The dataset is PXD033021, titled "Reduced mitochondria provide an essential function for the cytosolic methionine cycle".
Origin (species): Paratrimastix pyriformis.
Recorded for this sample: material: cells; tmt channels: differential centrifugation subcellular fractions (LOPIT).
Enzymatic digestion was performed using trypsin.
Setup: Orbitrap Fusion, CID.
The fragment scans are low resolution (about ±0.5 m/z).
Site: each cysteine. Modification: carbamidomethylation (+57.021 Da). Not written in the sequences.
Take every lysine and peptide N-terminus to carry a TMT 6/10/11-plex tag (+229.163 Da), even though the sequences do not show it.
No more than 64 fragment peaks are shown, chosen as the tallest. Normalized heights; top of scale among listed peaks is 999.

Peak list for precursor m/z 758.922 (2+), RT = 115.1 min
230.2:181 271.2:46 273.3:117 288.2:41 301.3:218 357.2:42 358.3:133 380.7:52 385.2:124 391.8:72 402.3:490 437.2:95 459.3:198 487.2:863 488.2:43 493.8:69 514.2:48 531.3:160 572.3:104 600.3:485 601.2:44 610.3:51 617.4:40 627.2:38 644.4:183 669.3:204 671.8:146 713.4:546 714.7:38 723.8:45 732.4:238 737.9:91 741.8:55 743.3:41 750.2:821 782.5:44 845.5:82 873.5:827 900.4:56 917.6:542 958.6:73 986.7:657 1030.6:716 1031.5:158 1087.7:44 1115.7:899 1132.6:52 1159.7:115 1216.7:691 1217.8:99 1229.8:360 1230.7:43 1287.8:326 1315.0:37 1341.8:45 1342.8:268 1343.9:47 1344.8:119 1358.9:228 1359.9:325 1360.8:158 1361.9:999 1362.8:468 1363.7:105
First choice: AGEICLLENLR [99%]
Modified residues: only the fixed ones; Chemical formula: C62[13C]4H114N17[15N]O20S; Share of listed intensity explained: 68%; Backbone bonds with an ion: 9 of 10; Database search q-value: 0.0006; Measured neutral mass: 1515.829 Da
Peak assignments: 1115.7 b8; 487.2 b3; 873.5 b6; 750.2 parent-H2O²⁺; 1030.6 y8; 1216.7 y10; 986.7 b7; 917.6 y7; 402.3 y3; 600.3 b4; 1229.8 b9; 1342.8 b10; 732.4 a5; 301.3 b1; 459.3 a3 or y7²⁺; 644.4 y5; 531.3 y4; 1031.5 y8 M+1; 358.3 b2; 385.2 y3-NH3; 273.3 a1; 1159.7 y9; 572.3 a4; 1217.8 y10 M+1; 845.5 a6; 958.6 a7; 900.4 y7-NH3; 514.2 y4-NH3; 1343.9 b10 M+1; 271.2 y2-NH3; 601.2 b4 M+1; 1087.7 a8; 1230.7 b9 M+1; 488.2 b3 M+1; 288.2 y2; 627.2 y5-NH3